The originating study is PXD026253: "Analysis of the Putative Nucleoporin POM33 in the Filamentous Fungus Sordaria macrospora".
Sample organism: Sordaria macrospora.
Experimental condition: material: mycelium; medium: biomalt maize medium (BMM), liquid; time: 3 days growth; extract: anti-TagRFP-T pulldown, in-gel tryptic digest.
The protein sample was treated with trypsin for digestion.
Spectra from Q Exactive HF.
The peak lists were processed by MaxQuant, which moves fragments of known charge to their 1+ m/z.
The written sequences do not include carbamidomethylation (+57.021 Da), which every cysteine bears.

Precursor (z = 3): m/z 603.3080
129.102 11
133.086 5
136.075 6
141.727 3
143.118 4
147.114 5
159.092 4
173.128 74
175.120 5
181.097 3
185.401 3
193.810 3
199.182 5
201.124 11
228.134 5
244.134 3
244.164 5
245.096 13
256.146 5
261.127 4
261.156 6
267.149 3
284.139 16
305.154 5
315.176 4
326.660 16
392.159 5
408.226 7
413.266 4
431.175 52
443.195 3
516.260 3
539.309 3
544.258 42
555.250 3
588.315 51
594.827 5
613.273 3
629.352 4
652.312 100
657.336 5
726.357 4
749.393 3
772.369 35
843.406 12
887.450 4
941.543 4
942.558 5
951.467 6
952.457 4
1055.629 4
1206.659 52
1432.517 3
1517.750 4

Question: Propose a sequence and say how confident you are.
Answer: SIPWM[Oxidation]IIDALPM[Oxidation]FNK [confident, 99%]

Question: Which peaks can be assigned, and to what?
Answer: y1-H2O 129.102 | y1 147.114 | W immonium 159.092 | a2 173.128 | b2 201.124 | y2 261.156 | y5²⁺ 326.660 | y3 408.226 | int PWM[Oxidation] 431.175 | int IPWM[Oxidation] 544.258 | y5-CH4SO 588.315 | b5-H2O 613.273 | y5 652.312 | b6-H2O 726.357 | int PWM[Oxidation]IID 772.369 | y8 951.467

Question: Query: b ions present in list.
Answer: b2.

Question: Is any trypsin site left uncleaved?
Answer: There are none.